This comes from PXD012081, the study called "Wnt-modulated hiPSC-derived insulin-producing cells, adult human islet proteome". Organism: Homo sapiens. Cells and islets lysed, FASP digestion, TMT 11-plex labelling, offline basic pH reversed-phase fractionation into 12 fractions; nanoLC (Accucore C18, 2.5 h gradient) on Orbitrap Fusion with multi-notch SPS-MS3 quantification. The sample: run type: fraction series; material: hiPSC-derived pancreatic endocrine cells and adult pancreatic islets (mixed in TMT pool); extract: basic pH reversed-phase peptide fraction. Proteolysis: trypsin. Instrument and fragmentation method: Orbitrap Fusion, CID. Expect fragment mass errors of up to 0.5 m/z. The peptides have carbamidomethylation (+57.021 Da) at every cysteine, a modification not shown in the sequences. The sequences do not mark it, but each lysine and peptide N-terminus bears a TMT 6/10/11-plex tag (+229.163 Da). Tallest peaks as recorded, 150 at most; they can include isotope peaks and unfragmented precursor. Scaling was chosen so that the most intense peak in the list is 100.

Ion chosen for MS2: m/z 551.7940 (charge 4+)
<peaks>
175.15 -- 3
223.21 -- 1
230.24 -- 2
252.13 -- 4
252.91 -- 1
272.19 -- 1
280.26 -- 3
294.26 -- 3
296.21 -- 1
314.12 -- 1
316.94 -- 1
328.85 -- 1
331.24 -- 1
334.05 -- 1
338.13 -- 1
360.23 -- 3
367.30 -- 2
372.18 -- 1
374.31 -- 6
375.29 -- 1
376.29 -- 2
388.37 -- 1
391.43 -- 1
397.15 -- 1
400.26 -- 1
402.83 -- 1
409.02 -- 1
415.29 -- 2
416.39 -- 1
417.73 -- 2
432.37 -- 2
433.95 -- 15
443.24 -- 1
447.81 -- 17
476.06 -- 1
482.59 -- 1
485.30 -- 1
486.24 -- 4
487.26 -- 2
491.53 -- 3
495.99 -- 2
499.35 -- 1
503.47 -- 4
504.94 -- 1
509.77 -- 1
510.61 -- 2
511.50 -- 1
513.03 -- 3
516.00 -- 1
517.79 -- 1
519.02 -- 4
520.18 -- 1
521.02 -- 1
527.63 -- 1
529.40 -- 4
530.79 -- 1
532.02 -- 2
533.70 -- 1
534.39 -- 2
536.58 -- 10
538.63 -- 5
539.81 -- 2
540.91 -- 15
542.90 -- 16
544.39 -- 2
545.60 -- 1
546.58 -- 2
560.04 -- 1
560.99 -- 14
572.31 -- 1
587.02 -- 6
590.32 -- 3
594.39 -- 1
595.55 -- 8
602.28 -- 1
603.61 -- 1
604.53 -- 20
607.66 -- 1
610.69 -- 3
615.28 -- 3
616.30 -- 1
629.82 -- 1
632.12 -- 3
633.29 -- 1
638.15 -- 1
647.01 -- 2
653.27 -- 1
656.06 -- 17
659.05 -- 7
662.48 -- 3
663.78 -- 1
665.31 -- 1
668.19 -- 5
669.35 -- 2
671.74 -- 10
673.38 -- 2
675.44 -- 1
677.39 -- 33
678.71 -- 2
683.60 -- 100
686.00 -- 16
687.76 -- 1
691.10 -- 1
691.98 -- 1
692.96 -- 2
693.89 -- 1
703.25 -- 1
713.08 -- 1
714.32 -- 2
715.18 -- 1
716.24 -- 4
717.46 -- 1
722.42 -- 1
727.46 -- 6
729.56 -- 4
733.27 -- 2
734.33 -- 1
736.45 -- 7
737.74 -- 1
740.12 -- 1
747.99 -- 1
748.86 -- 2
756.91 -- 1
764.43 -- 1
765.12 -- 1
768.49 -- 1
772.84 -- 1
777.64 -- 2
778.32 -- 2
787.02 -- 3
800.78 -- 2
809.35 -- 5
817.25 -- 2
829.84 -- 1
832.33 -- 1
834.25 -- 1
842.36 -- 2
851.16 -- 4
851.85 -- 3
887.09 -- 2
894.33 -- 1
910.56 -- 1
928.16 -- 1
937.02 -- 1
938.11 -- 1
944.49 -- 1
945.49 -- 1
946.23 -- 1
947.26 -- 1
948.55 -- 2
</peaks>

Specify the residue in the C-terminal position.
Arginine, symbol R.

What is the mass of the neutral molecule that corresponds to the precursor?
Applying (m/z − 1.00728) × 4 yields 2203.147 Da.

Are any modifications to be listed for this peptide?
Negative.

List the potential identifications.
1. KCFPESYTTEATRR (firm, 99%)

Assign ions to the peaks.
- 175.15: y1
- 432.37: y3
- 542.90: y9++
- 656.06: y11++
- 809.35: y13++
- 447.81: b3++
- 560.99: b5++
- 604.53: b6++
- 686.00: b7++
- 736.45: b8++
- 787.02: b9++
- 671.74: b13-H2O+++ or b13-NH3+++

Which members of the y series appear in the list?
y1, y3, y9, y11 and y13.

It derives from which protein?
Bleomycin hydrolase (BLMH, Q13867), residues 163 to 176.

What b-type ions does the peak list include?
b3, b5, b6, b7, b8 and b9.